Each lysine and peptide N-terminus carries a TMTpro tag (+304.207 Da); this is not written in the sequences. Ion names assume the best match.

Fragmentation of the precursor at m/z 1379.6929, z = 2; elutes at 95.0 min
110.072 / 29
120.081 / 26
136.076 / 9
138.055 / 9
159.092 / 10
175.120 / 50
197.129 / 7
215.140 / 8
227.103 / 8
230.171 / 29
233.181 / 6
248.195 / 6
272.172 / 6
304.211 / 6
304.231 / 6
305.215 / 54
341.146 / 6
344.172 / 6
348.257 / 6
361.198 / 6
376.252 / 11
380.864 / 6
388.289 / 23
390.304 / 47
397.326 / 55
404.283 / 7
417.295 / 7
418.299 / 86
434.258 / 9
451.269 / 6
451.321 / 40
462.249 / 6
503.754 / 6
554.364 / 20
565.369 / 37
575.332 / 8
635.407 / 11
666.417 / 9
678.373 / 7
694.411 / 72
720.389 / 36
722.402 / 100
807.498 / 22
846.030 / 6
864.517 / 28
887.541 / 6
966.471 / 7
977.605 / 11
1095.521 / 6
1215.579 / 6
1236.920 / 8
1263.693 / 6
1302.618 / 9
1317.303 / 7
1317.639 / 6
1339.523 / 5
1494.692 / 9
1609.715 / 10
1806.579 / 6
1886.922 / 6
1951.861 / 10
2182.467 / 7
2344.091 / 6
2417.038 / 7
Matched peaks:
175.120: y1 +R
361.198: y2 +W
462.249: y3 +T
575.332: y4 +I
722.402: y5 +F
966.471: y7 +ED
1095.521: y8 +E
1494.692: y12
1609.715: y13 +D
1951.861: y17
418.299: b1 +I
565.369: b2 +F
694.411: b3 +E
807.498: b4 +L
864.517: b5 +G
977.605: b6 +L
344.172: y2-17
390.304: a1
666.417: a3
197.129: int(IT-18)
215.140: int(IT)
120.081: immonium F
159.092: immonium W
305.215: tag ion
Sequences that fit:
1. IFELGLGDDDGNLEEDFITWR (prob. 0.99)
Molecular formula: C118[13C]7H185N27[15N]2O41
Precursor mass error: +9.2 ppm
Explained intensity: 58%
Protein's organism: Mus musculus
Neutral mass: 2757.371 Da
Residues the ladder does not order: G7-D8, D10-L13, E15-D16

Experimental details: Taxon: Mus musculus. The protease here was trypsin. The measurements used Orbitrap Exploris 480 as the mass spectrometer and HCD for fragmentation.